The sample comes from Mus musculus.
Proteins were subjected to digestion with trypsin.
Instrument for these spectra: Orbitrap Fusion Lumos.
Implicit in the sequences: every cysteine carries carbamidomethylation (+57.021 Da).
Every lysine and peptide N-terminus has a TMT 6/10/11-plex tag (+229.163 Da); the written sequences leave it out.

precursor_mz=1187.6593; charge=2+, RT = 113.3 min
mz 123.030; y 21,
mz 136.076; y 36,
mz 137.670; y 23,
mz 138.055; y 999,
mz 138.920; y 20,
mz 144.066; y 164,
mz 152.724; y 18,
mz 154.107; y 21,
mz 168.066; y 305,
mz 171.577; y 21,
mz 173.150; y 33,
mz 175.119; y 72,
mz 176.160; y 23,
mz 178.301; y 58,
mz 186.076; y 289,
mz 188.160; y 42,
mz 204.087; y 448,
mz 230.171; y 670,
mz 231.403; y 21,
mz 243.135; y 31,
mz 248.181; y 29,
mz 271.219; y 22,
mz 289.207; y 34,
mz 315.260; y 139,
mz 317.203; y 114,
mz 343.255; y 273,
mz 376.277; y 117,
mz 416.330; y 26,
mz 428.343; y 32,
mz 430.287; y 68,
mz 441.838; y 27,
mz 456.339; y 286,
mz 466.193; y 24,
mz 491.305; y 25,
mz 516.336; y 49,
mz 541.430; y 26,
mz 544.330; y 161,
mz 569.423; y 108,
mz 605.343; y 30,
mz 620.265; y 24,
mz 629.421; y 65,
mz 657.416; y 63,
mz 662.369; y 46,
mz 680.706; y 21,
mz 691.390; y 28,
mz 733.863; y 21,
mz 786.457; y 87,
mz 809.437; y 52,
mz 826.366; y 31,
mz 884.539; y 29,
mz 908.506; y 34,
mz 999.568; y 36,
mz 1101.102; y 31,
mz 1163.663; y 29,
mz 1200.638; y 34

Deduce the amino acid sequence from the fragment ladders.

The precursor m/z of 1187.6593 at charge 2+ translates to a neutral mass of 2373.304 Da.

y series, C-terminal end first, starting from the mass of water plus a proton (19.018):
y1 376.277: +357.259 = K(+229.16)
y2 491.305: +115.028 = D
y3 605.343: +114.038 = N
y4 662.369: +57.026 = G
y5 809.437: +147.068 = F
y6 908.506: +99.069 = V
y? 1163.663: +255.157 = tentatively R + V, order unknown
MH+ - last y ion: 1210.65 = an unresolved gap

b ions, from the N-terminus, starting at a proton (1.007):
b1 317.203: +316.196 = S with the terminal +229.16
b2 430.287: +113.084 = L/I
b3 544.330: +114.043 = N
b4 657.416: +113.086 = L/I
b5 786.457: +129.041 = E

Across the two ladders, b 786.457 to the complement of y 1163.663: 425.20 = an unresolved gap

Reading, N- to C-terminus: SLNLE<gap 425.20><gap 255.157>VFGNDK (unresolved stretches are given as masses). Each L may be isoleucine.

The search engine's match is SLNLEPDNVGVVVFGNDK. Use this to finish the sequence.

425.20: PDNV, 425.191 by calculation
255.157: GVV, 255.158 by calculation
Its calculated mass is 2373.295 Da, and the precursor gives 2373.304.

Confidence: 99%
Marked peaks: 230.171 = whole tag, 544.330 = b3+, 376.277 = y1+, 317.203 = b1+, 786.457 = b5+, 430.287 = b2+, 629.421 = a4+, 657.416 = b4+, 809.437 = y5+, 516.336 = a3+, 662.369 = y4+, 908.506 = y6+, 289.207 = a1+, 605.343 = y3+, 1163.663 = y9+, 491.305 = y2+